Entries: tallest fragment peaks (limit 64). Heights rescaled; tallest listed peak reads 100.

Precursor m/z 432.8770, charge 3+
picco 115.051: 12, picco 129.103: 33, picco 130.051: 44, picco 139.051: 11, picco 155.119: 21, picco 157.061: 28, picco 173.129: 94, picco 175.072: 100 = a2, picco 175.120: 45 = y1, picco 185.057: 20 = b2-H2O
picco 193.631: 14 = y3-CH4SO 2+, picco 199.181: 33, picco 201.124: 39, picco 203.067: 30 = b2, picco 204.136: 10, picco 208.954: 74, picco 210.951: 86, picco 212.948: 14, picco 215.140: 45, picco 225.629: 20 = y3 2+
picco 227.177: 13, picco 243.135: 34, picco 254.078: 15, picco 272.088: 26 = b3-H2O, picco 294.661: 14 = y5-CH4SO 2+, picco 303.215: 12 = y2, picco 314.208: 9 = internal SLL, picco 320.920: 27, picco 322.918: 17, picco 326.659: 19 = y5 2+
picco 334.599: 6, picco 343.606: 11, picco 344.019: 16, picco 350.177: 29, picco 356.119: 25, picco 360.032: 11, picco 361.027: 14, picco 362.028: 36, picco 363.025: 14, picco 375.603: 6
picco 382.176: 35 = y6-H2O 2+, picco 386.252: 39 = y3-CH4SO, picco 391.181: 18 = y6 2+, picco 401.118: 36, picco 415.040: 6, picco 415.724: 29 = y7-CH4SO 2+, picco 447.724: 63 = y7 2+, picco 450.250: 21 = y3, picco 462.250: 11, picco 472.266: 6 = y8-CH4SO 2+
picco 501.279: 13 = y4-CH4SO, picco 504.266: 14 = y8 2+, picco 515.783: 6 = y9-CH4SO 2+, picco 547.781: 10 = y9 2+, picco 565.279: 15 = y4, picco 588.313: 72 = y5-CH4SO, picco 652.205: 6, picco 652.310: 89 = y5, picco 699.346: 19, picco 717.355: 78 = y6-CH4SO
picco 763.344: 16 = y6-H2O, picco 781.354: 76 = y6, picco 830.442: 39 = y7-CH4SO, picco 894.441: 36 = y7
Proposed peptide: DSSLLESDM[+15.9949]KR
ID confidence: secure, 99%
Competing matches: none in contention
Modifications: oxidation on M9
Error: +5.0 ppm
Matched intensity: 52%
Cleavages seen: 9 of 10
Source protein: Nuclear valosin-containing protein-like (NVL, O15381)
Position in protein: 209-219
Precursor neutral mass: 1295.609 Da
Order not shown by the fragments: D1-S2

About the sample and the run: Origin (species): Homo sapiens. Digest: trypsin. Spectra were acquired by HCD fragmentation.